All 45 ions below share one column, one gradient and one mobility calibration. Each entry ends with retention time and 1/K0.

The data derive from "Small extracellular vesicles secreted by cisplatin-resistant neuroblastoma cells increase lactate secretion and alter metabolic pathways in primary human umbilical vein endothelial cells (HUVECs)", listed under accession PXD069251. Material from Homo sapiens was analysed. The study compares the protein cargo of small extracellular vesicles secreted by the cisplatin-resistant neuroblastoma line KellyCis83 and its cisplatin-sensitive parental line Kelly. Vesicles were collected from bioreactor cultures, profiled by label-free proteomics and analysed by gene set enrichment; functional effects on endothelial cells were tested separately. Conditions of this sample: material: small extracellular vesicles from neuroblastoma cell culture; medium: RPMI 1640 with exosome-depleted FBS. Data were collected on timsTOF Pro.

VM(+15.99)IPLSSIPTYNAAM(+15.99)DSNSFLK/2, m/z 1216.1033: 46.7 min, 1/K0 1.296
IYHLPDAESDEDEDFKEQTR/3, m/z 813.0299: 24.7 min, 1/K0 0.971
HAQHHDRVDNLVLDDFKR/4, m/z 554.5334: 18.9 min, 1/K0 0.825
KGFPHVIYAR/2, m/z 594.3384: 17.0 min, 1/K0 0.930
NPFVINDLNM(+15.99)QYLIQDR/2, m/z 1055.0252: 44.1 min, 1/K0 1.187
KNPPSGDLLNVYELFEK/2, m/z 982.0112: 47.8 min, 1/K0 1.162
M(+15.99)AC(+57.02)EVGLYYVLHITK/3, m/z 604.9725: 42.1 min, 1/K0 0.903
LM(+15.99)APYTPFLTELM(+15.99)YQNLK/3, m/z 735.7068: 51.6 min, 1/K0 1.028
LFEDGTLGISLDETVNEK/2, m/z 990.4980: 44.8 min, 1/K0 1.155
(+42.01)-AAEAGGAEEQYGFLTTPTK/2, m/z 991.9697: 33.7 min, 1/K0 1.146
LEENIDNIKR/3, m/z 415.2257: 15.7 min, 1/K0 0.737
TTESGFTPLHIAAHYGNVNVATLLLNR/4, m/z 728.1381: 47.8 min, 1/K0 0.981
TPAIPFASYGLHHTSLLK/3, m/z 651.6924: 35.5 min, 1/K0 0.918
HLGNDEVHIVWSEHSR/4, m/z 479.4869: 20.7 min, 1/K0 0.802
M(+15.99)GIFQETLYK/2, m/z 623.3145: 32.6 min, 1/K0 0.910
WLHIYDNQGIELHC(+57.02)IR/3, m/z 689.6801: 34.4 min, 1/K0 0.967
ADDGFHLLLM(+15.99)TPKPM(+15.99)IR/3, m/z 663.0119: 35.9 min, 1/K0 0.965
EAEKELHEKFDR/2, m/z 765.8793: 10.2 min, 1/K0 1.003
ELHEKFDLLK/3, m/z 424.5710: 23.6 min, 1/K0 0.778
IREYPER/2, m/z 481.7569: 9.5 min, 1/K0 0.833
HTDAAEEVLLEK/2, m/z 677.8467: 22.0 min, 1/K0 0.953
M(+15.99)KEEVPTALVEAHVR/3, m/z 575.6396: 22.8 min, 1/K0 0.882
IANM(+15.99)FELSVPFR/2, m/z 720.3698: 43.1 min, 1/K0 0.974
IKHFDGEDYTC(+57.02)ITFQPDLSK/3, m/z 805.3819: 32.9 min, 1/K0 0.922
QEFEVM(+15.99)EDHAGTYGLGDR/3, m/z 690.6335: 25.4 min, 1/K0 0.866
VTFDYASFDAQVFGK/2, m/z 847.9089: 46.7 min, 1/K0 1.079
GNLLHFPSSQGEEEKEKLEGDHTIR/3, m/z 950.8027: 24.5 min, 1/K0 1.002
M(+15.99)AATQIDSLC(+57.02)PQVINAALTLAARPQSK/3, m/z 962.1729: 49.3 min, 1/K0 1.146
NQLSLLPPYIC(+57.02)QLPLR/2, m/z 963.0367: 54.1 min, 1/K0 1.133
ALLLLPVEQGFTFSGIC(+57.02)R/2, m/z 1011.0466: 57.3 min, 1/K0 1.183
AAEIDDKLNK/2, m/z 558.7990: 11.6 min, 1/K0 0.898
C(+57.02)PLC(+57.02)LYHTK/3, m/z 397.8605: 17.4 min, 1/K0 0.714
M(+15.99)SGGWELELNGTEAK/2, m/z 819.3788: 32.6 min, 1/K0 1.062
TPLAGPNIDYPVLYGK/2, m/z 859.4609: 41.0 min, 1/K0 1.095
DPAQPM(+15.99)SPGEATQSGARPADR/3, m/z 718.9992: 12.1 min, 1/K0 0.945
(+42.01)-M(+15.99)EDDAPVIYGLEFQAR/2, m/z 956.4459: 49.9 min, 1/K0 1.224
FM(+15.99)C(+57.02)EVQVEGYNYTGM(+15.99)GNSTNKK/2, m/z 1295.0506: 24.1 min, 1/K0 1.252
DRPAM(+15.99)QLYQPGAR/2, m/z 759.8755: 15.2 min, 1/K0 0.989
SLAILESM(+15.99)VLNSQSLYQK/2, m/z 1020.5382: 45.2 min, 1/K0 1.242
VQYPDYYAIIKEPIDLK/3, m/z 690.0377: 44.2 min, 1/K0 0.970
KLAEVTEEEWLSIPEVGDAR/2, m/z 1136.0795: 43.1 min, 1/K0 1.229
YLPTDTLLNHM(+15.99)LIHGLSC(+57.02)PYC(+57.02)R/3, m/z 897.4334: 40.6 min, 1/K0 1.010
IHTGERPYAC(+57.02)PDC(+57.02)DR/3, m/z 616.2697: 10.6 min, 1/K0 0.814
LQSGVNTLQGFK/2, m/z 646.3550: 26.2 min, 1/K0 0.933
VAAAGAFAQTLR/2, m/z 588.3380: 26.7 min, 1/K0 0.913